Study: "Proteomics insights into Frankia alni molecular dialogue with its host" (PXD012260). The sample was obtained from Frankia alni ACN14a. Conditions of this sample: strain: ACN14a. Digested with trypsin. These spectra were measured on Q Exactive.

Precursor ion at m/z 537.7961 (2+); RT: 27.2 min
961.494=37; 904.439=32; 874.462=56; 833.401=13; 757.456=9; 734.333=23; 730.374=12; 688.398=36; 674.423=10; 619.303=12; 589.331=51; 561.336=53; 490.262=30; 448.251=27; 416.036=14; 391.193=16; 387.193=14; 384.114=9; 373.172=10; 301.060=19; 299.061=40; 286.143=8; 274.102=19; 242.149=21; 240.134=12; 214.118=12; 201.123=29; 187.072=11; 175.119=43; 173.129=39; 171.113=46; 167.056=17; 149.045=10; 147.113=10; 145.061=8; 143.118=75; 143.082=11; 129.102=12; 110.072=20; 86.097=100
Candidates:
#1 LSGEVVVSER, 0.90
Modifications: none | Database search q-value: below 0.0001 | Measured neutral mass: 1073.578 Da
Identified fragments: {"86.097": "immonium L/I", "145.061": "internal SG", "173.129": "a2", "175.119": "y1", "187.072": "internal GE", "201.123": "b2", "240.134": "b3-H2O", "274.102": "internal SGE", "373.172": "internal SGEV", "391.193": "y3", "490.262": "y4", "589.331": "y5", "688.398": "y6", "874.462": "y8", "961.494": "y9"}
Probably mixed in: AVAVDDESLR (2+), giving b2 171.113, b3 242.149, y5 619.303, y6 734.333, y7 833.401, y8 904.439